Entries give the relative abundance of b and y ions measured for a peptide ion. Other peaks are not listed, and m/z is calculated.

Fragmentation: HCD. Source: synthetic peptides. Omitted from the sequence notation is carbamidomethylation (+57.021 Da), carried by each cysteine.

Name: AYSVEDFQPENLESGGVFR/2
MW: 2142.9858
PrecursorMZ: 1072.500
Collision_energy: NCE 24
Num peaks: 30
175.1190 2 y1
235.1077 3 b2
322.1397 7 b3
322.1874 4 y2
421.2082 3 b4
421.2558 1 y3
478.2773 1 y4
535.2987 4 y5
550.2507 5 b5
602.8015 1 y11^2
622.3307 9 y6
665.2777 7 b6
666.8307 1 y12^2
751.3734 8 y7
812.3461 5 b7
862.3997 2 y15^2
864.4574 5 y8
911.9340 1 y16^2
940.4047 13 b8
955.4500 1 y17^2
978.5003 5 y9
1107.5430 1 y10
1166.5000 1 b10
1204.5957 100 y11
1280.5430 1 b11
1332.6543 19 y12
1393.6271 1 b12
1479.7227 7 y13
1594.7496 9 y14
1723.7922 7 y15

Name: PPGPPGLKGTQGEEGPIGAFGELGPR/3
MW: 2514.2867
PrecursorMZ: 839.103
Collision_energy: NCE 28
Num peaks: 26
252.1343 12 b3
272.1717 8 y2
329.1932 11 y3
442.2773 10 y4
557.3062 51 y11^2
585.8170 15 y12^2
628.3413 27 y6
650.3383 15 y13^2
673.3409 17 b14^2
701.8517 12 b15^2
714.8595 8 y14^2
775.4097 42 y7
806.9201 21 b17^2
835.4308 8 b18^2
846.4468 30 y8
870.9494 10 b19^2
903.4683 100 y9
1016.5524 18 y10
1030.5680 10 b11
1113.6051 36 y11
1132.5872 18 y23^2
1170.6266 29 y12
1216.6321 11 b13
1299.6692 18 y13
1345.6747 15 b14
1402.6962 19 b15

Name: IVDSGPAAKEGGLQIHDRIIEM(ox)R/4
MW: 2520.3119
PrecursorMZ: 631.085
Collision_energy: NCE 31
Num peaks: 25
175.1190 3 y1
213.1598 17 b2
322.1544 5 y2
328.1867 3 b3
415.2187 1 b4
417.2367 3 y6^2
543.2797 1 y8^2
599.8217 1 y9^2
628.0036 2 y16^3
651.6827 1 y17^3
663.8510 1 y10^2
684.0336 11 y18^3
703.0408 12 y19^3
720.3930 2 y11^2
732.0514 25 y20^3
748.9037 2 y12^2
770.3937 100 y21^3
777.4145 10 y13^2
783.0740 3 b22^3
803.4166 28 y22^3
841.9358 13 y14^2
905.9833 10 y15^2
941.5018 6 y16^2
977.0204 2 y17^2
1025.5468 2 y18^2

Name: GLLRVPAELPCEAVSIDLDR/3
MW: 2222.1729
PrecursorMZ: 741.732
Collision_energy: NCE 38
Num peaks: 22
171.1128 4 b2
175.1190 36 y1
284.1969 1 b3
290.1459 3 y2
318.7132 1 b6^2
403.2299 32 y3
418.7531 3 b8^2
440.2980 12 b4
475.2951 2 b9^2
518.2569 14 y4
539.3664 8 b5
631.3409 11 y5
637.8059 7 y11^2
707.4563 10 b7
718.3730 47 y6
817.4414 26 y7
836.4988 100 b8
888.4785 26 y8
949.5829 47 b9
1017.5211 21 y9
1177.5518 14 y10
1274.6045 18 y11

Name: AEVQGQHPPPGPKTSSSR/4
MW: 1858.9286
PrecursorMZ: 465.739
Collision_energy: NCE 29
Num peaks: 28
175.1190 1 y1
201.0870 29 b2
300.1554 2 b3
349.1830 1 y3
370.8683 2 y11^3
381.7089 2 y7^2
416.5546 6 y12^3
428.2140 1 b4
436.2150 2 y4
458.7460 6 y9^2
459.2408 4 y13^3
478.2479 20 y14^3
507.2724 14 y10^2
520.9341 19 y15^3
521.2593 12 b10^2
537.2627 6 y5
553.9569 100 y16^3
555.7988 60 y11^2
596.9711 20 y17^3
624.3282 9 y12^2
665.3577 1 y6
688.3575 1 y13^2
716.8682 16 y14^2
780.8975 3 y15^2
819.4319 1 y8
916.4847 4 y9
1013.5374 2 y10
1110.5902 2 y11